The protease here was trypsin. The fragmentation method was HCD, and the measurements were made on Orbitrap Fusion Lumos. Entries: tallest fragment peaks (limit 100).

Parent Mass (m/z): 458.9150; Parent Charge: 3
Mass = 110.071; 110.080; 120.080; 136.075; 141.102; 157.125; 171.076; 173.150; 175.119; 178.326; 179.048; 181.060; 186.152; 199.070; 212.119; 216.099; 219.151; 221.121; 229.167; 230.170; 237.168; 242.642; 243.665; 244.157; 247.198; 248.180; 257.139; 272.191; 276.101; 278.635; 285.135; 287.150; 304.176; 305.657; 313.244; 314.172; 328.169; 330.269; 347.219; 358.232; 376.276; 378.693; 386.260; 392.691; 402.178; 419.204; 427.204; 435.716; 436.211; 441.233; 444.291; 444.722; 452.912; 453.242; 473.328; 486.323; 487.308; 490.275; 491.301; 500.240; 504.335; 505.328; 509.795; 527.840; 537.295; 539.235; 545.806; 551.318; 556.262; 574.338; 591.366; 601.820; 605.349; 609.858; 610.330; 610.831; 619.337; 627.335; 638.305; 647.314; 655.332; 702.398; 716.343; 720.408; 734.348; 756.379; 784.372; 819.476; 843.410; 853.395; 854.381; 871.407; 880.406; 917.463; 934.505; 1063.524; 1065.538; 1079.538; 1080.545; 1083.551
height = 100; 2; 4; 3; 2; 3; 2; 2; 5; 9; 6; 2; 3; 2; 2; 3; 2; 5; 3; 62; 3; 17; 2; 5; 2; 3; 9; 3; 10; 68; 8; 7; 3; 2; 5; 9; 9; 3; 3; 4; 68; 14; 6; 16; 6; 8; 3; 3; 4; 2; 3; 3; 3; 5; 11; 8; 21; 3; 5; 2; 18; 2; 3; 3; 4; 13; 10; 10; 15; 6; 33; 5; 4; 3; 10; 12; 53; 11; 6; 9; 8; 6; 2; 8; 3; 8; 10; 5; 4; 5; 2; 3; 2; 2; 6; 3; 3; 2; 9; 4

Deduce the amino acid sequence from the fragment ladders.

With a charge of 3+, the precursor at m/z 458.9150 amounts to 1373.723 Da as a neutral molecule.

The y ladder begins at 19.018 (water plus a proton) and is read from the C-terminus:
y1 376.276: +357.258 = K(+229.16)
y2 504.335: +128.059 = Q
y3 591.366: +87.031 = S
y4 720.408: +129.042 = E
y5 819.476: +99.068 = V
y6 934.505: +115.029 = D
The gap from the last y ion to the whole peptide (MH+) is 440.23, which corresponds to a gap, not read here

b ions, from the N-terminus, starting at a proton (1.007):
b2 285.135: +284.128 = a gap that fits F + H (order open)
b3 441.233: +156.098 = R
b4 556.262: +115.029 = D
b5 655.332: +99.070 = V
b6 784.372: +129.040 = E
b7 871.407: +87.035 = S
From the last b ion to the whole peptide (MH+, less water): 485.31 = a gap that fits K(+229.16) + Q (order open)

What the steps support is [284.128 Da]RDVESQK(tmt); they leave the rest open.

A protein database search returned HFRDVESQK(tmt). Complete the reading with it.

HF accounts for the 284.128 gap (calc. 284.127).
Its calculated mass is 1373.725 Da, and the precursor gives 1373.723.

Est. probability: 0.99
Fragment ions: 376.276 is y1, 504.335 is y2, 591.366 is y3, 720.408 is y4, 819.476 is y5, 934.505 is y6, 545.806 is y7²⁺, 619.337 is y8²⁺, 285.135 is b2, 441.233 is b3, 221.121 is b3²⁺, 556.262 is b4, 278.635 is b4²⁺, 655.332 is b5, 328.169 is b5²⁺, 784.372 is b6, 392.691 is b6²⁺, 871.407 is b7, 436.211 is b7²⁺, 500.240 is b8²⁺, 486.323 is y2-H2O, 487.308 is y2-NH3, 244.157 is y2-NH3²⁺, 574.338 is y3-NH3, 702.398 is y4-H2O, 537.295 is y7-NH3²⁺, 610.330 is y8-H2O²⁺, 610.831 is y8-NH3²⁺, 212.119 is b3-H2O²⁺, 539.235 is b4-NH3, 638.305 is b5-NH3, 853.395 is b7-H2O, 854.381 is b7-NH3, 427.204 is b7-H2O²⁺, 257.139 is a2, 627.335 is a5, 756.379 is a6, 843.410 is a7, 452.912 is parent-H2O³⁺, 453.242 is parent-NH3³⁺, 216.099 is int. SQ, 304.176 is int. FR, 419.204 is int. FRD, 110.071 is imm H, 120.080 is imm F, 230.170 is intact tag